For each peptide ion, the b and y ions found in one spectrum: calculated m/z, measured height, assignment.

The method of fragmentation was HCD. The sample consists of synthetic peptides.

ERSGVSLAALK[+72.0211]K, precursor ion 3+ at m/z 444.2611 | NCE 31
m/z=147.113, I=98 <y1>
m/z=215.606, I=3 <b4 2+>
m/z=266.179, I=3 <y4 2+>
m/z=286.151, I=7 <b2>
m/z=301.697, I=3 <y5 2+>
m/z=308.656, I=15 <b6 2+>
m/z=347.229, I=56 <y2>
m/z=365.198, I=4 <b7 2+>
m/z=400.717, I=2 <b8 2+>
m/z=430.204, I=11 <b4>
m/z=460.313, I=43 <y3>
m/z=529.273, I=38 <b5>
m/z=531.350, I=80 <y4>
m/z=602.387, I=100 <y5>
m/z=616.305, I=59 <b6>
m/z=715.471, I=5 <y6>
m/z=729.389, I=46 <b7>
m/z=800.426, I=14 <b8>
m/z=802.503, I=3 <y7>

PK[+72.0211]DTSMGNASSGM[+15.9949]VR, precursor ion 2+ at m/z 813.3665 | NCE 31
m/z=175.119, I=50 <y1>
m/z=274.187, I=3 <y2>
m/z=298.176, I=100 <b2>
m/z=413.203, I=88 <b3>
m/z=421.223, I=9 <y3>
m/z=478.244, I=14 <y4>
m/z=514.251, I=44 <b4>
m/z=565.276, I=31 <y5>
m/z=601.283, I=11 <b5>
m/z=603.259, I=8 <b12 2+>
m/z=652.308, I=10 <y6>
m/z=723.345, I=5 <y7>
m/z=894.410, I=34 <y9>
m/z=1025.450, I=22 <y10>
m/z=1061.457, I=4 <b10>
m/z=1213.530, I=3 <y12>
m/z=1328.557, I=21 <y13>

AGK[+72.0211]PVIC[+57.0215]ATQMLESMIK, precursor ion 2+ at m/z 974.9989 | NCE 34
m/z=129.066, I=5 <b2>
m/z=147.113, I=8 <y1>
m/z=260.197, I=8 <y2>
m/z=329.182, I=100 <b3>
m/z=391.237, I=5 <y3>
m/z=426.235, I=8 <b4>
m/z=478.269, I=19 <y4>
m/z=485.755, I=1 <b9 2+>
m/z=525.303, I=10 <b5>
m/z=607.312, I=13 <y5>
m/z=638.387, I=4 <b6>
m/z=671.846, I=1 <b12 2+>
m/z=720.396, I=13 <y6>
m/z=851.437, I=13 <y7>
m/z=901.946, I=1 <b16 2+>
m/z=939.480, I=1 <y16 2+>
m/z=979.495, I=8 <y8>
m/z=1080.543, I=18 <y9>
m/z=1151.580, I=22 <y10>

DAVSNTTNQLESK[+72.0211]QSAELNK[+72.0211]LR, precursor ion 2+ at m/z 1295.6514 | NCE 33
m/z=175.119, I=37 <y1>
m/z=187.071, I=18 <b2>
m/z=286.140, I=24 <b3>
m/z=288.203, I=23 <y2>
m/z=373.172, I=9 <b4>
m/z=488.319, I=18 <y3>
m/z=588.262, I=10 <b6>
m/z=602.362, I=36 <y4>
m/z=715.446, I=49 <y5>
m/z=844.489, I=33 <y6>
m/z=915.526, I=41 <y7>
m/z=931.412, I=13 <b9>
m/z=1002.558, I=97 <y8>
m/z=1130.616, I=62 <y9>
m/z=1330.733, I=37 <y10>
m/z=1417.765, I=100 <y11>
m/z=1546.807, I=76 <y12>
m/z=1659.891, I=49 <y13>
m/z=1787.950, I=15 <y14>
m/z=1901.993, I=14 <y15>

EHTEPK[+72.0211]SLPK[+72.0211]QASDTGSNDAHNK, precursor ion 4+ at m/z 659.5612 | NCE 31
m/z=131.081, I=4 <y2 2+>
m/z=147.113, I=27 <y1>
m/z=261.156, I=10 <y2>
m/z=267.109, I=10 <b2>
m/z=368.156, I=7 <b3>
m/z=393.180, I=6 <y7 2+>
m/z=397.688, I=14 <b6 2+>
m/z=398.215, I=19 <y3>
m/z=421.691, I=2 <y8 2+>
m/z=431.222, I=21 <b10 3+>
m/z=497.199, I=60 <b4>
m/z=547.920, I=47 <y15 3+>
m/z=573.245, I=3 <y11 2+>
m/z=584.279, I=21 <y5>
m/z=608.763, I=5 <y12 2+>
m/z=698.322, I=12 <y6>
m/z=772.850, I=18 <y14 2+>
m/z=785.354, I=11 <y7>
m/z=789.394, I=6 <b13 2+>
m/z=794.368, I=34 <b6>
m/z=821.377, I=100 <y15 2+>
m/z=842.375, I=9 <y8>
m/z=881.400, I=12 <b7>
m/z=897.431, I=5 <b15 2+>
m/z=921.435, I=6 <y17 2+>
m/z=943.423, I=6 <y9>
m/z=994.484, I=11 <b8>
m/z=1058.450, I=2 <y10>
m/z=1070.019, I=5 <y19 2+>
m/z=1145.482, I=4 <y11>
m/z=1216.519, I=8 <y12>
m/z=1344.578, I=1 <y13>

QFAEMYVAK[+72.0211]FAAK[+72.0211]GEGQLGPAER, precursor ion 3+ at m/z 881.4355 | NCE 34
m/z=175.119, I=28 <y1>
m/z=276.134, I=5 <b2>
m/z=304.162, I=8 <y2>
m/z=347.171, I=5 <b3>
m/z=375.199, I=2 <y3>
m/z=472.251, I=27 <y4>
m/z=476.214, I=5 <b4>
m/z=529.273, I=55 <y5>
m/z=570.773, I=3 <b9 2+>
m/z=607.254, I=4 <b5>
m/z=642.357, I=23 <y6>
m/z=770.318, I=8 <b6>
m/z=770.416, I=5 <y7>
m/z=827.437, I=35 <y8>
m/z=869.386, I=10 <b7>
m/z=940.423, I=15 <b8>
m/z=956.480, I=14 <y9>
m/z=1013.501, I=100 <y10>
m/z=1140.539, I=9 <b9>
m/z=1213.617, I=29 <y11>
m/z=1284.654, I=31 <y12>
m/z=1355.691, I=21 <y13>
m/z=1429.682, I=3 <b12>
m/z=1502.760, I=11 <y14>

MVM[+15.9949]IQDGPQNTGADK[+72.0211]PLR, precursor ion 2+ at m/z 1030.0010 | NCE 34
m/z=175.119, I=21 <y1>
m/z=231.116, I=22 <b2>
m/z=288.203, I=4 <y2>
m/z=378.152, I=100 <b3>
m/z=385.256, I=43 <y3>
m/z=491.236, I=9 <b4>
m/z=585.372, I=77 <y4>
m/z=619.294, I=3 <b5>
m/z=700.399, I=14 <y5>
m/z=771.436, I=7 <y6>
m/z=828.457, I=31 <y7>
m/z=929.505, I=26 <y8>
m/z=1043.548, I=22 <y9>
m/z=1268.659, I=43 <y11>
m/z=1325.681, I=98 <y12>
m/z=1440.708, I=50 <y13>
m/z=1568.766, I=24 <y14>
m/z=1681.850, I=14 <y15>

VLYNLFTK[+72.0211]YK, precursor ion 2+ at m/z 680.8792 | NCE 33
m/z=147.113, I=43 <y1>
m/z=213.160, I=100 <b2>
m/z=310.176, I=44 <y2>
m/z=510.292, I=47 <y3>
m/z=611.340, I=70 <y4>
m/z=758.408, I=91 <y5>
m/z=871.492, I=66 <y6>
m/z=985.535, I=86 <y7>
m/z=1148.599, I=97 <y8>
m/z=1261.683, I=21 <y9>

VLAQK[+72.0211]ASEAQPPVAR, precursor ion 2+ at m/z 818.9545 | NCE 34
m/z=175.119, I=100 <y1>
m/z=213.160, I=27 <b2>
m/z=246.156, I=22 <y2>
m/z=284.197, I=11 <b3>
m/z=539.330, I=71 <y5>
m/z=667.389, I=9 <y6>
m/z=738.426, I=11 <y7>
m/z=867.468, I=9 <y8>
m/z=954.500, I=26 <y9>
m/z=1025.537, I=34 <y10>

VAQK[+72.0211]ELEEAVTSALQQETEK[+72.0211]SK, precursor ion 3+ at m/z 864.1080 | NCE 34
m/z=147.113, I=55 <y1>
m/z=171.113, I=36 <b2>
m/z=234.145, I=53 <y2>
m/z=299.171, I=33 <b3>
m/z=434.261, I=52 <y3>
m/z=499.287, I=25 <b4>
m/z=500.253, I=35 <b8 2+>
m/z=535.772, I=35 <b9 2+>
m/z=563.304, I=28 <y4>
m/z=585.306, I=14 <b10 2+>
m/z=628.330, I=28 <b5>
m/z=664.351, I=48 <y5>
m/z=741.414, I=25 <b6>
m/z=793.394, I=40 <y6>
m/z=870.457, I=28 <b7>
m/z=921.452, I=65 <y7>
m/z=999.499, I=57 <b8>
m/z=1049.511, I=67 <y8>
m/z=1070.536, I=100 <b9>
m/z=1162.595, I=44 <y9>
m/z=1169.605, I=23 <b10>
m/z=1233.632, I=26 <y10>
m/z=1320.664, I=35 <y11>
m/z=1421.712, I=36 <y12>

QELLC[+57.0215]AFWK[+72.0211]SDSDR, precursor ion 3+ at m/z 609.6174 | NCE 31
m/z=175.119, I=32 <y1>
m/z=258.108, I=9 <b2>
m/z=290.146, I=1 <y2>
m/z=371.193, I=12 <b3>
m/z=377.178, I=27 <y3>
m/z=390.180, I=11 <y6 2+>
m/z=483.220, I=12 <y7 2+>
m/z=484.277, I=3 <b4>
m/z=492.205, I=16 <y4>
m/z=556.754, I=3 <y8 2+>
m/z=579.237, I=100 <y5>
m/z=725.837, I=4 <b11 2+>
m/z=769.353, I=1 <b12 2+>
m/z=779.353, I=58 <y6>
m/z=965.432, I=32 <y7>
m/z=1112.501, I=2 <y8>
m/z=1183.538, I=1 <y9>

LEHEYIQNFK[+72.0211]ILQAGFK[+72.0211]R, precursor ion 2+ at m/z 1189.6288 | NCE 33
m/z=175.119, I=31 <y1>
m/z=375.235, I=10 <y2>
m/z=380.193, I=89 <b3>
m/z=509.235, I=100 <b4>
m/z=522.303, I=8 <y3>
m/z=579.325, I=27 <y4>
m/z=650.362, I=38 <y5>
m/z=672.299, I=89 <b5>
m/z=778.421, I=33 <y6>
m/z=785.383, I=38 <b6>
m/z=891.505, I=55 <y7>
m/z=913.441, I=20 <b7>
m/z=1004.589, I=30 <y8>
m/z=1027.484, I=11 <b8>
m/z=1174.553, I=10 <b9>
m/z=1204.705, I=33 <y9>
m/z=1351.773, I=34 <y10>
m/z=1374.669, I=9 <b10>
m/z=1465.816, I=46 <y11>
m/z=1593.875, I=42 <y12>
m/z=1706.959, I=20 <y13>
m/z=1870.022, I=10 <y14>

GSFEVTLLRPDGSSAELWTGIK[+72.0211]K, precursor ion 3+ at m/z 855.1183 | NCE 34
m/z=145.061, I=3 <b2>
m/z=147.113, I=40 <y1>
m/z=292.129, I=12 <b3>
m/z=347.229, I=100 <y2>
m/z=421.172, I=22 <b4>
m/z=460.313, I=10 <y3>
m/z=517.334, I=35 <y4>
m/z=618.382, I=43 <y5>
m/z=734.372, I=19 <b7>
m/z=804.461, I=34 <y6>
m/z=858.949, I=7 <y15 2+>
m/z=915.491, I=18 <y16 2+>
m/z=917.545, I=13 <y7>
m/z=972.033, I=7 <y17 2+>
m/z=1003.557, I=14 <b9>
m/z=1022.557, I=43 <y18 2+>
m/z=1046.588, I=8 <y8>
m/z=1072.092, I=19 <y19 2+>
m/z=1136.613, I=9 <y20 2+>
m/z=1253.663, I=7 <y22 2+>
m/z=1348.711, I=6 <y12>
m/z=1560.790, I=9 <y14>

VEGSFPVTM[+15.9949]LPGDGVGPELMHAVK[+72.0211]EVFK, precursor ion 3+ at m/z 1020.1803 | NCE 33
m/z=147.113, I=19 <y1>
m/z=197.128, I=22 <y3 2+>
m/z=229.118, I=37 <b2>
m/z=286.140, I=13 <b3>
m/z=294.181, I=26 <y2>
m/z=373.172, I=98 <b4>
m/z=393.250, I=12 <y3>
m/z=522.292, I=8 <y4>
m/z=722.408, I=14 <y5>
m/z=750.400, I=11 <y12 2+>
m/z=778.911, I=12 <y13 2+>
m/z=821.477, I=16 <y6>
m/z=856.956, I=18 <y15 2+>
m/z=892.514, I=19 <y7>
m/z=991.506, I=100 <y18 2+>
m/z=1029.573, I=21 <y8>
m/z=1048.048, I=16 <y19 2+>
m/z=1160.613, I=16 <y9>
m/z=1270.150, I=10 <y23 2+>
m/z=1273.697, I=9 <y10>
m/z=1499.793, I=16 <y12>
m/z=1556.814, I=32 <y13>
m/z=1712.904, I=11 <y15>
m/z=1982.005, I=14 <y18>